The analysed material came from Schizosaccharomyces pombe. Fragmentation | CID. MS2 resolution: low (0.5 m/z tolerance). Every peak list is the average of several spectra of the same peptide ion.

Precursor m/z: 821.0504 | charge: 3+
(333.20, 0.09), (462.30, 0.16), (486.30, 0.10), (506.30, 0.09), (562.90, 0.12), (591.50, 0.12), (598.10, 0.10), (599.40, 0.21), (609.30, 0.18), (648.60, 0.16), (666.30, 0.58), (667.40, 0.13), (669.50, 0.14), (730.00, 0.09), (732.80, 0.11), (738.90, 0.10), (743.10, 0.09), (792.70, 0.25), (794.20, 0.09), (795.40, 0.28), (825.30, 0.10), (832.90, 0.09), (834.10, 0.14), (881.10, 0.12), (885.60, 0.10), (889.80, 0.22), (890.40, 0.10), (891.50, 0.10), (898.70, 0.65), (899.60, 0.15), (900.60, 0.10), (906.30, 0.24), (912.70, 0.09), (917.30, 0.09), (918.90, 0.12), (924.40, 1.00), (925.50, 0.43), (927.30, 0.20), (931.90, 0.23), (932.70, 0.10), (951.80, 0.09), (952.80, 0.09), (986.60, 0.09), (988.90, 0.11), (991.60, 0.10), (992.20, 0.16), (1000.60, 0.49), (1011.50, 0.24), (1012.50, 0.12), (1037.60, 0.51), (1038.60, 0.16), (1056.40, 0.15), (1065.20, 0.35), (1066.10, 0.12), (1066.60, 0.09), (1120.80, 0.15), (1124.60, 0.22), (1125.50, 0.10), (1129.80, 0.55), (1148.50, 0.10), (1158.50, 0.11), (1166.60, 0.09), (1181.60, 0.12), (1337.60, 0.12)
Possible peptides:
1) DDVRLPEGELGNEIEEGFEEGK: 99%
Modifications: none; Molecular formula: C104H161N27O42; Share of listed intensity explained: 70%; Backbone bonds with an ion: 15 of 21
Fragment matches: 924.40 is y8, 898.70 is b16^2, 666.30 is y6, 1129.80 is b20^2, 1037.60 is y9, 1000.60 is b18^2, 925.50 is y8+i, 1065.20 is b19^2, 795.40 is y7, 1011.50 is b9, 931.90 is y17^2, 1124.60 is b10, 599.40 is b5, 927.30 is b17^2, 609.30 is y5, 462.30 is y4, 648.60 is b12^2, 1038.60 is y9+i, 669.50 is y12^2, 834.10 is b15^2, 667.40 is y6+i, 1181.60 is b11, 1012.50 is b9+i, 1337.60 is y12, 591.50 is b11^2, 562.90 is b10^2, 1125.50 is b10+i, 486.30 is b4, 991.60 is b18-18^2, 1148.50 is y10-18, 333.20 is y3, 506.30 is b9^2, 1166.60 is y10, 1066.60 is y19^2